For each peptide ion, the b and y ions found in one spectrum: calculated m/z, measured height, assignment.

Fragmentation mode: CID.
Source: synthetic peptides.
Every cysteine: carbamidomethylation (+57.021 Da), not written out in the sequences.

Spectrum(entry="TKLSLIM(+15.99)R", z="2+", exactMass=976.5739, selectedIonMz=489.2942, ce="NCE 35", peakList=[(803.470, 6, "b(7)"), (748.439, 100, "y(6)"), (656.434, 5, "b(6)"), (635.354, 58, "y(5)"), (548.323, 11, "y(4)"), (543.350, 10, "b(5)"), (438.770, 11, "y(7)^2+"), (435.238, 12, "y(3)"), (430.266, 7, "b(4)"), (402.238, 1, "b(7)^2+"), (374.723, 5, "y(6)^2+"), (343.234, 24, "b(3)"), (328.721, 1, "b(6)^2+"), (322.154, 5, "y(2)"), (318.181, 1, "y(5)^2+"), (272.179, 4, "b(5)^2+"), (230.150, 33, "b(2)"), (175.119, 9, "y(1)")])

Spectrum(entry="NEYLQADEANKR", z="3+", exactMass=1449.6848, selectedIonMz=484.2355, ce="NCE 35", peakList=[(668.828, 6, "y(11)^2+"), (604.307, 100, "y(10)^2+"), (522.775, 19, "y(9)^2+"), (466.233, 13, "y(8)^2+"), (407.156, 5, "b(3)"), (402.204, 8, "y(7)^2+"), (309.172, 2, "y(5)^2+"), (244.651, 1, "y(4)^2+"), (244.093, 8, "b(2)")])

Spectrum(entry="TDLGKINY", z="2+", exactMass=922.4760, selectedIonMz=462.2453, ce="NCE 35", peakList=[(822.436, 4, "y(7)"), (742.409, 65, "b(7)"), (707.409, 100, "y(6)"), (628.366, 11, "b(6)"), (594.325, 62, "y(5)"), (537.303, 4, "y(4)"), (515.282, 5, "b(5)"), (411.721, 2, "y(7)^2+"), (409.208, 5, "y(3)"), (387.187, 3, "b(4)"), (371.708, 25, "b(7)^2+"), (354.208, 15, "y(6)^2+"), (330.166, 22, "b(3)"), (314.687, 3, "b(6)^2+"), (296.124, 8, "y(2)"), (217.082, 50, "b(2)"), (182.081, 67, "y(1)")])

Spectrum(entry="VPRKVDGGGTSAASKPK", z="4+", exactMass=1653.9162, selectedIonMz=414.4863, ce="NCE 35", peakList=[(706.386, 1, "b(15)^2+"), (688.399, 2, "y(7)"), (642.339, 3, "b(14)^2+"), (601.367, 7, "y(6)"), (598.823, 5, "b(13)^2+"), (580.393, 1, "b(5)"), (563.304, 33, "b(12)^2+"), (538.273, 6, "y(12)^2+"), (530.330, 37, "y(5)"), (527.786, 29, "b(11)^2+"), (519.290, 28, "y(16)^3+"), (503.611, 9, "b(16)^3+"), (486.939, 3, "y(15)^3+"), (484.270, 14, "b(10)^2+"), (481.325, 96, "b(4)"), (471.260, 1, "b(15)^3+"), (459.293, 33, "y(4)"), (452.248, 10, "y(10)^2+"), (434.905, 2, "y(14)^3+"), (405.235, 36, "b(8)^2+"), (399.551, 18, "b(13)^3+"), (395.227, 6, "y(8)^2+"), (392.207, 2, "y(13)^3+"), (376.724, 2, "b(7)^2+"), (372.261, 8, "y(3)"), (359.184, 2, "y(12)^3+"), (353.230, 2, "b(3)"), (348.214, 100, "b(6)^2+"), (344.703, 5, "y(7)^2+"), (301.187, 8, "y(6)^2+"), (290.700, 4, "b(5)^2+"), (289.500, 1, "b(9)^3+"), (265.668, 15, "y(5)^2+"), (244.166, 7, "y(2)"), (230.150, 3, "y(4)^2+"), (147.113, 1, "y(1)")])

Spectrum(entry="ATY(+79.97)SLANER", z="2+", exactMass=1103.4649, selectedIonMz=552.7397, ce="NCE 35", peakList=[(932.387, 82, "y(7)"), (930.360, 7, "b(8)"), (801.318, 7, "b(7)"), (689.358, 60, "y(6)"), (687.275, 18, "b(6)"), (616.238, 16, "b(5)"), (602.326, 34, "y(5)"), (517.221, 51, "y(8)^2+"), (503.154, 21, "b(4)"), (489.242, 100, "y(4)"), (466.697, 10, "y(7)^2+"), (418.204, 69, "y(3)"), (416.122, 22, "b(3)"), (345.182, 7, "y(6)^2+"), (304.162, 18, "y(2)"), (175.119, 6, "y(1)"), (173.092, 8, "b(2)")])

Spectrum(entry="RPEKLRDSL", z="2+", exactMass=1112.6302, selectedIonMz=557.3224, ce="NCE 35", peakList=[(957.536, 31, "y(8)"), (860.484, 14, "y(7)"), (731.441, 31, "y(6)"), (624.383, 6, "b(5)"), (603.346, 6, "y(5)"), (511.299, 6, "b(4)"), (491.775, 33, "b(8)^2+"), (479.272, 17, "y(8)^2+"), (448.259, 100, "b(7)^2+"), (390.746, 22, "b(6)^2+"), (383.204, 22, "b(3)"), (254.161, 22, "b(2)")])

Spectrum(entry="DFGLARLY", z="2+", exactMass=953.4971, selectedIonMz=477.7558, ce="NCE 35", peakList=[(773.430, 35, "b(7)"), (692.409, 100, "y(6)"), (660.346, 13, "b(6)"), (635.388, 10, "y(5)"), (522.303, 98, "y(4)"), (504.245, 15, "b(5)"), (451.266, 19, "y(3)"), (433.208, 62, "b(4)"), (420.242, 13, "y(7)^2+"), (387.219, 21, "b(7)^2+"), (346.708, 21, "y(6)^2+"), (330.677, 8, "b(6)^2+"), (320.124, 27, "b(3)"), (318.197, 7, "y(5)^2+"), (295.165, 15, "y(2)"), (263.103, 38, "b(2)"), (182.081, 32, "y(1)")])

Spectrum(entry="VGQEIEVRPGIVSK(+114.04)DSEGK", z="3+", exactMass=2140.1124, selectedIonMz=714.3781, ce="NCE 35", peakList=[(1277.721, 1, "b(12)"), (1230.632, 6, "y(11)"), (1178.653, 1, "b(11)"), (1133.580, 2, "y(10)"), (1076.558, 2, "y(9)"), (1065.569, 1, "b(10)"), (1021.529, 41, "y(18)^2+"), (1008.547, 3, "b(9)"), (998.011, 4, "b(18)^2+"), (993.019, 6, "y(17)^2+"), (969.500, 19, "b(17)^2+"), (963.474, 13, "y(8)"), (928.989, 52, "y(16)^2+"), (911.495, 15, "b(8)"), (904.979, 4, "b(16)^2+"), (864.406, 100, "y(7)"), (861.463, 7, "b(15)^2+"), (807.926, 78, "y(14)^2+"), (803.949, 5, "b(14)^2+"), (777.374, 6, "y(6)"), (755.393, 7, "b(7)"), (743.405, 48, "y(13)^2+"), (693.870, 44, "y(12)^2+"), (682.880, 18, "b(13)^2+"), (639.364, 21, "b(12)^2+"), (615.820, 20, "y(11)^2+"), (589.830, 13, "b(11)^2+"), (567.293, 5, "y(10)^2+"), (538.783, 5, "y(9)^2+"), (535.236, 6, "y(5)"), (533.288, 4, "b(10)^2+"), (527.282, 18, "b(5)"), (482.241, 9, "y(8)^2+"), (456.251, 10, "b(8)^2+"), (432.707, 6, "y(7)^2+"), (420.209, 7, "y(4)"), (414.198, 14, "b(4)"), (389.190, 2, "y(6)^2+"), (333.177, 1, "y(3)"), (285.156, 9, "b(3)"), (268.122, 2, "y(5)^2+")])

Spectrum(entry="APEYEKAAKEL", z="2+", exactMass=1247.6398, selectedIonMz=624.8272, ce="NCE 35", peakList=[(1117.552, 1, "b(10)"), (1080.557, 11, "y(9)"), (988.510, 36, "b(9)"), (951.515, 23, "y(8)"), (860.415, 32, "b(8)"), (789.378, 18, "b(7)"), (788.451, 19, "y(7)"), (718.341, 8, "b(6)"), (659.409, 22, "y(6)"), (590.246, 32, "b(5)"), (589.309, 99, "y(10)^2+"), (559.280, 100, "b(10)^2+"), (540.782, 29, "y(9)^2+"), (531.314, 23, "y(5)"), (494.759, 23, "b(9)^2+"), (476.261, 5, "y(8)^2+"), (461.203, 8, "b(4)"), (460.277, 15, "y(4)"), (394.729, 3, "y(7)^2+"), (389.239, 9, "y(3)"), (298.140, 8, "b(3)"), (266.160, 2, "y(5)^2+"), (261.145, 5, "y(2)")])

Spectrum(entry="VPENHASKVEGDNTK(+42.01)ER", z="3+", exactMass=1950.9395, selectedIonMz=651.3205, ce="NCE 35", peakList=[(1091.548, 4, "b(10)"), (1089.517, 20, "y(9)"), (990.449, 40, "y(8)"), (926.943, 52, "y(16)^2+"), (889.421, 16, "b(16)^2+"), (878.416, 68, "y(15)^2+"), (863.437, 20, "b(8)"), (861.406, 100, "y(7)"), (813.895, 56, "y(14)^2+"), (804.385, 20, "y(6)"), (756.874, 36, "y(13)^2+"), (739.847, 8, "b(14)^2+"), (735.342, 8, "b(7)"), (689.358, 52, "y(5)"), (688.344, 36, "y(12)^2+"), (632.302, 64, "b(12)^2+"), (609.310, 28, "y(10)^2+"), (577.273, 20, "b(5)"), (575.315, 24, "y(4)"), (574.788, 24, "b(11)^2+"), (546.278, 48, "b(10)^2+"), (545.262, 12, "y(9)^2+"), (495.728, 8, "y(8)^2+"), (481.756, 20, "b(9)^2+"), (474.267, 24, "y(3)"), (440.214, 8, "b(4)"), (432.222, 24, "b(8)^2+"), (431.207, 4, "y(7)^2+"), (368.175, 8, "b(7)^2+"), (326.171, 4, "b(3)"), (304.162, 8, "y(2)"), (197.128, 4, "b(2)")])

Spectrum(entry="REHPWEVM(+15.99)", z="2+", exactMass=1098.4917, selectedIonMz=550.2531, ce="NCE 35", peakList=[(934.453, 37, "b(7)"), (835.385, 39, "b(6)"), (814.355, 8, "y(6)"), (706.342, 30, "b(5)"), (677.296, 71, "y(5)"), (580.244, 6, "y(4)"), (520.263, 8, "b(4)"), (472.203, 4, "y(7)^2+"), (467.730, 59, "b(7)^2+"), (423.210, 100, "b(3)"), (418.196, 47, "b(6)^2+"), (394.164, 3, "y(3)"), (353.675, 3, "b(5)^2+"), (286.151, 10, "b(2)"), (265.122, 28, "y(2)"), (166.053, 11, "y(1)")])

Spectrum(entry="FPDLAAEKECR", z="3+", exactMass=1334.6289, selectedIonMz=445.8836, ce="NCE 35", peakList=[(594.788, 100, "y(10)^2+"), (592.287, 1, "y(4)"), (546.261, 34, "y(9)^2+"), (501.251, 1, "b(9)^2+"), (488.748, 8, "y(8)^2+"), (464.192, 2, "y(3)"), (432.206, 5, "y(7)^2+"), (396.687, 74, "y(6)^2+"), (360.155, 1, "b(3)"), (335.150, 4, "y(2)"), (296.647, 1, "y(4)^2+"), (245.128, 3, "b(2)")])

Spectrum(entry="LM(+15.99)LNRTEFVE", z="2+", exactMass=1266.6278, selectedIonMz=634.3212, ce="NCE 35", peakList=[(1120.582, 19, "b(9)"), (1021.514, 59, "b(8)"), (1007.516, 35, "y(8)"), (894.432, 7, "y(7)"), (874.445, 34, "b(7)"), (780.389, 3, "y(6)"), (745.403, 7, "b(6)"), (644.355, 7, "b(5)"), (624.288, 2, "y(5)"), (577.779, 1, "y(9)^2+"), (560.795, 100, "b(9)^2+"), (523.240, 2, "y(4)"), (511.260, 65, "b(8)^2+"), (504.261, 40, "y(8)^2+"), (488.254, 5, "b(4)"), (447.719, 2, "y(7)^2+"), (437.726, 4, "b(7)^2+"), (394.197, 7, "y(3)"), (390.698, 4, "y(6)^2+"), (374.211, 3, "b(3)"), (261.127, 6, "b(2)"), (247.129, 19, "y(2)")])

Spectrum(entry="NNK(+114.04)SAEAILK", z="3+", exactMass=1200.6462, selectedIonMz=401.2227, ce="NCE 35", peakList=[(942.464, 2, "b(8)"), (829.380, 2, "b(7)"), (758.343, 2, "b(6)"), (731.430, 31, "y(7)"), (644.398, 42, "y(6)"), (629.300, 11, "b(5)"), (573.361, 100, "y(5)"), (558.263, 82, "b(4)"), (544.309, 75, "y(9)^2+"), (528.278, 15, "b(9)^2+"), (487.287, 65, "y(8)^2+"), (471.231, 26, "b(3)"), (444.318, 81, "y(4)"), (415.194, 14, "b(7)^2+"), (379.675, 35, "b(6)^2+"), (373.281, 45, "y(3)"), (366.219, 31, "y(7)^2+"), (322.703, 17, "y(6)^2+"), (315.154, 48, "b(5)^2+"), (287.184, 13, "y(5)^2+"), (279.635, 35, "b(4)^2+"), (260.197, 21, "y(2)"), (236.119, 39, "b(3)^2+"), (229.093, 27, "b(2)"), (222.663, 8, "y(4)^2+"), (187.144, 5, "y(3)^2+"), (147.113, 16, "y(1)"), (130.602, 7, "y(2)^2+")])